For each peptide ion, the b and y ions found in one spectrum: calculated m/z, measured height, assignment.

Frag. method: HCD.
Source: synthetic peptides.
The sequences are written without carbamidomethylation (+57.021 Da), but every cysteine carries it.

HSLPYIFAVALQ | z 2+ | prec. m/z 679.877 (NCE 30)
147.076	83	y1
225.098	4	b2
260.160	46	y2
331.198	11	y3
338.182	7	b3
356.195	7	b6++
429.729	52	b7++
465.248	100	b8++
501.303	3	y5
514.782	29	b9++
550.300	5	b10++
598.298	9	b5
711.382	29	b6
858.451	21	b7
929.488	49	b8
1028.556	19	b9
1099.594	43	b10
1212.678	9	b11

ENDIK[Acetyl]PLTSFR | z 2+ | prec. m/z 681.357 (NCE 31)
175.119	2	y1
244.093	2	b2
322.187	1	y2
359.120	14	b3
360.706	1	y6++
409.219	4	y3
445.758	5	y7++
472.204	3	b4
510.267	5	y4
623.351	3	y5
642.309	1	b5
720.404	100	y6
890.509	38	y7
1003.594	6	y8
1118.620	7	y9

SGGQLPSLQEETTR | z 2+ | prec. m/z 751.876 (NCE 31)
145.061	3	b2
175.119	4	y1
202.082	4	b3
330.141	27	b4
377.214	3	y3
443.225	11	b5
506.257	3	y4
530.767	10	y9++
587.309	2	y10++
635.299	4	y5
763.358	7	y6
876.442	3	y7
963.474	7	y8
1060.527	100	y9
1173.611	9	y10

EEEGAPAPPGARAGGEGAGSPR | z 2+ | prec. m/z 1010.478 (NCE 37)
175.119	30	y1
259.092	33	b2
272.172	26	y2
359.204	15	y3
516.194	15	b5
544.284	44	y6
668.839	61	y15++
752.884	39	y17++
787.369	15	y9
788.403	15	y18++
816.914	100	y19++
858.406	33	y10
881.435	48	y20++
945.956	30	y21++
1336.672	11	y15
1476.671	20	b16

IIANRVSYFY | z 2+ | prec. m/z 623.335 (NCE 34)
182.081	39	y1
227.175	22	b2
298.213	2	b3
329.150	28	y2
377.732	2	b7++
568.357	10	b5
667.425	4	b6
754.457	20	b7
834.414	2	y6
917.520	45	b8
948.457	10	y7
1019.495	100	y8
1064.589	14	b9
1132.579	17	y9

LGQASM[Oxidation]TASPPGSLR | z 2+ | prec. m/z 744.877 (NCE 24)
171.113	2	b2
175.119	5	y1
288.203	3	y2
299.171	17	b3
370.208	12	b4
432.257	3	y4
457.241	4	b5
529.309	12	y5
604.276	6	b6
626.362	100	y6
659.825	9	y13++
688.335	3	y14++
705.324	6	b7
713.394	51	y7
776.361	11	b8
784.431	21	y8
863.393	28	b9
885.479	22	y9
960.445	4	b10
1032.514	18	y10
1119.546	34	y11
1190.583	19	y12
1201.552	2	b13

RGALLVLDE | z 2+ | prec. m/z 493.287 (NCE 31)
148.060	35	y1
263.087	67	y2
305.705	3	b6++
362.247	1	b7++
376.171	11	y3
398.251	6	b4
475.240	2	y4
511.335	48	b5
610.404	100	b6
723.488	55	b7
838.515	30	b8

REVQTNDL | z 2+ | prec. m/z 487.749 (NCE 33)
132.102	34	y1
247.129	27	y2
257.143	7	b4++
286.151	19	b2
307.666	2	b5++
361.172	1	y3
385.219	66	b3
422.201	11	b7++
513.278	100	b4
614.326	29	b5
728.369	49	b6
843.396	87	b7

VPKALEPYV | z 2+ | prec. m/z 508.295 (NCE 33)
118.086	53	y1
197.128	13	b2
281.150	41	y2
319.697	4	b6++
325.223	8	b3
368.224	59	b7++
378.202	53	y3
396.261	14	b4
449.755	8	b8++
509.345	19	b5
638.387	100	b6
735.440	21	b7
819.461	12	y7
898.503	32	b8
916.514	25	y8

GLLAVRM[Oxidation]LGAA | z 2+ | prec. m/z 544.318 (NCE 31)
161.092	27	y2
171.113	42	b2
218.114	12	y3
284.197	63	b3
331.198	3	y4
355.234	24	b4
379.223	15	b7++
402.723	4	y8++
435.765	3	b8++
454.302	4	b5
459.266	15	y9++
464.276	10	b9++
499.794	7	b10++
610.404	8	b6
634.334	41	y6
733.403	52	y7
757.439	26	b7
804.440	100	y8
870.523	24	b8
917.524	38	y9
927.544	38	b9
998.582	8	b10

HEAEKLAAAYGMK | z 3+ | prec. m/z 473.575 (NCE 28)
147.113	30	y1
267.109	33	b2
278.153	6	y2
298.145	3	b5++
335.175	14	y3
338.146	9	b3
354.687	49	b6++
356.178	2	y7++
390.206	29	b7++
412.720	6	y8++
425.725	7	b8++
467.188	31	b4
476.768	6	y9++
498.238	22	y4
542.775	3	b10++
569.275	32	y5
571.285	11	b11++
576.808	9	y11++
595.283	40	b5
636.806	7	b12++
640.312	66	y6
641.329	35	y12++
708.367	4	b6
711.349	100	y7
779.405	2	b7
824.433	18	y8
1141.564	1	b11

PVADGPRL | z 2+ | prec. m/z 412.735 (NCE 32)
197.128	20	b2
268.166	3	b3
383.193	2	b4
385.256	3	y3
442.277	100	y4
557.304	17	y5
628.341	80	y6
727.410	39	y7

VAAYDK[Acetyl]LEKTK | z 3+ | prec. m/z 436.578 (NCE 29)
147.113	15	y1
171.113	38	b2
242.150	5	b3
248.160	22	y2
376.255	20	y3
394.747	13	y6++
452.261	22	y7++
505.298	22	y4
520.240	7	b5
533.793	80	y8++
569.311	100	y9++
604.830	93	y10++
618.382	28	y5
788.488	22	y6
903.515	55	y7
1066.578	21	y8
1137.615	1	y9